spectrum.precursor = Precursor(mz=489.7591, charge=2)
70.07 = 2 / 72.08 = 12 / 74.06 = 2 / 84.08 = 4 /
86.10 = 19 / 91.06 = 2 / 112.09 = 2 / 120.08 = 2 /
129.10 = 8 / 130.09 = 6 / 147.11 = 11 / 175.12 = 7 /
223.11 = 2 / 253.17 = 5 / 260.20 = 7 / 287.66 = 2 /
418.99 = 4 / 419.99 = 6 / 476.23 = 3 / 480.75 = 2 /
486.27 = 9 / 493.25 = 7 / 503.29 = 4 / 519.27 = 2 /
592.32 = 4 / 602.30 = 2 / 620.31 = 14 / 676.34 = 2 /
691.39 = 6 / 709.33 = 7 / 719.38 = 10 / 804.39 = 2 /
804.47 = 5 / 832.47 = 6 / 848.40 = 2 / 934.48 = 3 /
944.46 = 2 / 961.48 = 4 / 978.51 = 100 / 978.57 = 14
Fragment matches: y1 +R (175.12), y3 +W(kyn)Q (493.25), y5 +TD (709.33), b4 (486.27), b5 +W(kyn) (676.34), b6 +Q (804.39), y3-NH3 (476.23), y6-NH3 (848.40), b2-NH3 (253.17), prec-H2O 2+ (480.75), prec (978.51), immonium T (74.06), immonium L/I (86.10), immonium R-NH3 (112.09)
Candidates:
#1 LRTDW(kyn)QR | 0.90
Modified residues: oxidation to kynurenine on W5; Molecular formula: C41H67N15O13; Monoisotopic mass: 977.5043 Da; Error: -0.6 ppm; Cleavages seen: 4 of 6; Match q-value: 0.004; Measured neutral mass: 977.504 Da

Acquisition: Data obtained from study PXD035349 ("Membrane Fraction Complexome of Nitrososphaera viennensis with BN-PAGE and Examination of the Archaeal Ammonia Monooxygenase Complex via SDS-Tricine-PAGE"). The material is from Nitrososphaera viennensis EN76. Experimental condition: strain: EN76; material: membrane fraction; medium: freshwater medium with ammonium chloride and pyruvate; setting: continuous bioreactor culture; extract: n-dodecyl-beta-D-maltoside solubilised membrane proteins, gel bands. The digestion used trypsin. The instrument used was Q Exactive HF. Fragment peaks have been charge-reduced to 1+ wherever their charge could be determined.